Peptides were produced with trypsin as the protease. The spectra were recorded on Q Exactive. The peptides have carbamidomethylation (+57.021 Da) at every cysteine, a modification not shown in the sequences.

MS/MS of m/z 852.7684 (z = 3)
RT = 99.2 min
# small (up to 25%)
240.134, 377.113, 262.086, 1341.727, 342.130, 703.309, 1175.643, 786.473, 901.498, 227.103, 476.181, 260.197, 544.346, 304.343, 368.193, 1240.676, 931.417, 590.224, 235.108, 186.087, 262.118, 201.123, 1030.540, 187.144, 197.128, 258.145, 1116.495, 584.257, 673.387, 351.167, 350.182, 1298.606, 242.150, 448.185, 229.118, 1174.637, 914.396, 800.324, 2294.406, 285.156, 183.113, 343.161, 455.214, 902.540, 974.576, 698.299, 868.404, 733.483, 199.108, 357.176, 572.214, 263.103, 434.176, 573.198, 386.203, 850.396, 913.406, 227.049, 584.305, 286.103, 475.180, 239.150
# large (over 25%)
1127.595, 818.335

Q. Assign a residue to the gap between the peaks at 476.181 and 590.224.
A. They sit 114.043 apart, and that matches asparagine (N) (residue mass 114.043).

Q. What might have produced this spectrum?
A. TCDVNLDIQGVTLPEDLENGLLK, high

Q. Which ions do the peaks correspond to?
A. [(260.197, "y2"), (187.144, "y3^2"), (544.346, "y5"), (673.387, "y6"), (786.473, "y7"), (901.498, "y8"), (1030.540, "y9"), (1127.595, "y10"), (1240.676, "y11"), (1341.727, "y12"), (262.086, "b2"), (377.113, "b3"), (476.181, "b4"), (590.224, "b5"), (703.309, "b6"), (818.335, "b7"), (931.417, "b8"), (1116.495, "b10"), (572.214, "b5-18"), (573.198, "b5-17"), (800.324, "b7-18"), (913.406, "b8-18"), (914.396, "b8-17"), (1298.606, "b12-18"), (448.185, "a4"), (183.113, "VT-18 internal"), (186.087, "QG internal"), (199.108, "PE-28 internal"), (201.123, "VT internal"), (227.103, "PE internal"), (229.118, "LD internal"), (240.134, "GVT-18 internal"), (242.150, "IQ internal"), (258.145, "GVT internal"), (285.156, "QGV internal"), (342.130, "PED internal"), (343.161, "NLD internal"), (357.176, "DIQ internal"), (386.203, "QGVT internal"), (455.214, "LPED internal"), (584.257, "PEDLE internal"), (698.299, "PEDLEN internal")]

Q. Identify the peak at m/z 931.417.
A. The ion at m/z 931.417 is b8, corresponding to the first 8 residues (TCDVNLDI), charge 1+.

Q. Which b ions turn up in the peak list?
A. b2, b3, b4, b5, b6, b7, b8 and b10.